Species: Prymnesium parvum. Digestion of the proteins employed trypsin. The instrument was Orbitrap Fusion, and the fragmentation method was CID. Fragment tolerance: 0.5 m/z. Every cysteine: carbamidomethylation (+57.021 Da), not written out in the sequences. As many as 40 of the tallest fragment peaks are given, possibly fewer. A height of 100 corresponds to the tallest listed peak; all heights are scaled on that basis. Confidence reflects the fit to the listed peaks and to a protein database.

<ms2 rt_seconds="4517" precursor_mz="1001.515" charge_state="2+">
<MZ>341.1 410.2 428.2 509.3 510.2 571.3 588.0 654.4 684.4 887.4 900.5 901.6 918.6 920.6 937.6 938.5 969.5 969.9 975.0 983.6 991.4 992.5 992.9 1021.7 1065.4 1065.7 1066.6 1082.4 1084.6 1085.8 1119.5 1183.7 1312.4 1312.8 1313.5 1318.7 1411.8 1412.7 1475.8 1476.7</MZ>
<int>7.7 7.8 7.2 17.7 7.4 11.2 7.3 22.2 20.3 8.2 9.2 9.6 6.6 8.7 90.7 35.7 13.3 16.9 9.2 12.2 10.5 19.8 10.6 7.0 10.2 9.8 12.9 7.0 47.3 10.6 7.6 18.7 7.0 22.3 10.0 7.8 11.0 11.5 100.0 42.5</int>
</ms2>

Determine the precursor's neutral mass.
From (m/z − 1.00728) × 2 we get 2001.015 Da.

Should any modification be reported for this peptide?
Yes. Mods: oxidation on M9.

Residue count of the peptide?
18 residues in total.

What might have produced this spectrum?
1. LVNTVYEVM[Oxidation]PGVLTEHGK | almost certain, 99%

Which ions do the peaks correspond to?
341.1: y3
410.2: b4-H2O
428.2: b4
509.3: b5-H2O
510.2: b5-H2O iso1
571.3: y5
684.4: y6
900.5: b8-H2O
901.6: b8-NH3
918.6: b8
920.6: y9-NH3
937.6: y9
938.5: y9 iso1
992.5: precursor-H2O++
1066.6: y10-H2O
1084.6: y10
1183.7: y11
1312.8: y12
1318.7: b12
1475.8: y13
1476.7: y13 iso1

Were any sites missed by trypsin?
Missed sites: 0.

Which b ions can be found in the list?
b4, b8 and b12.

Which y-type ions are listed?
y3, y5, y6, y9, y10, y11, y12 and y13.

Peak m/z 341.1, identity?
The ion at m/z 341.1 is y3, corresponding to the last 3 residues (HGK), charge 1+.